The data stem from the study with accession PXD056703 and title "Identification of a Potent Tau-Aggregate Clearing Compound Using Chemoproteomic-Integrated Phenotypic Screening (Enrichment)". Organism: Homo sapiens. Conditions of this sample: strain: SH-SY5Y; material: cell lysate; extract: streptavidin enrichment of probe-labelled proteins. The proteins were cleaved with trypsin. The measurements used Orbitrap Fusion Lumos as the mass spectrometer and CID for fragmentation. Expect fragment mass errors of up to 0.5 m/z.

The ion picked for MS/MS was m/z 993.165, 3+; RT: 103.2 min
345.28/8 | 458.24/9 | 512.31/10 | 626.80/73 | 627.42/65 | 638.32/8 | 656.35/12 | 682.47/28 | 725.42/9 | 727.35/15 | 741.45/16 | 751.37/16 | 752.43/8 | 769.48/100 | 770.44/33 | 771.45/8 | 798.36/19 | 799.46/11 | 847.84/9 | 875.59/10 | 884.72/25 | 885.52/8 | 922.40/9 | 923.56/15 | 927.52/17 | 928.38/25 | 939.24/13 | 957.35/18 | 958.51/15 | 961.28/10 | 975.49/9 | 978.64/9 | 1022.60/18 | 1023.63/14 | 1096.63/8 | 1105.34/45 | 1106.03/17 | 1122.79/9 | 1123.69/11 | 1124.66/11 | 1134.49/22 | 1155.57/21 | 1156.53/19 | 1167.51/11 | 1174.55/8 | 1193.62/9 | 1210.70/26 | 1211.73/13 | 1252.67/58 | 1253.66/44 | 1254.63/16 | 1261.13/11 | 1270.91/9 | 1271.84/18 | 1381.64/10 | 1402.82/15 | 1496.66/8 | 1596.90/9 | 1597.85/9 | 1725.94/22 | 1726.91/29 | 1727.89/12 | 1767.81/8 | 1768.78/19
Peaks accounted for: 512.31 = y4, 727.35 = y6, 798.36 = y7, 927.52 = y8, 1155.57 = y10, 1252.67 = y11, 626.80 = y11++, 1381.64 = y12, 1496.66 = y13, 1767.81 = y16, 884.72 = y16++, 928.38 = y17++, 978.64 = y18++, 1105.34 = y21++, 345.28 = b1, 458.24 = b2, 656.35 = b4, 769.48 = b5, 923.56 = b7, 1022.60 = b8, 1123.69 = b9, 1210.70 = b10, 1596.90 = b14, 1725.94 = b15, 875.59 = y16-H2O++, 638.32 = b4-H2O, 751.37 = b5-H2O, 741.45 = b13++ or a5, 752.43 = b5-H2O isotope, 770.44 = b5 isotope, 799.46 = y7 isotope, 1023.63 = b8 isotope, 1156.53 = y10 isotope, 1211.73 = b10 isotope, 1253.66 = y11 isotope, 1597.85 = b14 isotope, 1726.91 = b15 isotope
Call: (+229.16)-DLPTIPGVTSPSSDEPPMEASQSHLR (confidence 0.99)
Modifications: a TMT 6/10/11-plex tag on the N-terminus
Chemical formula: C124[13C]4H206N33[15N]O45S
Theoretical neutral mass: 2976.4702 Da
Backbone bonds with an ion: 16 of 25
Protein's organism: Homo sapiens
Order not fixed by the main ion series: P3-T4, P6-G7, P11-S13, P17-M18, S21-Q22, S23-R26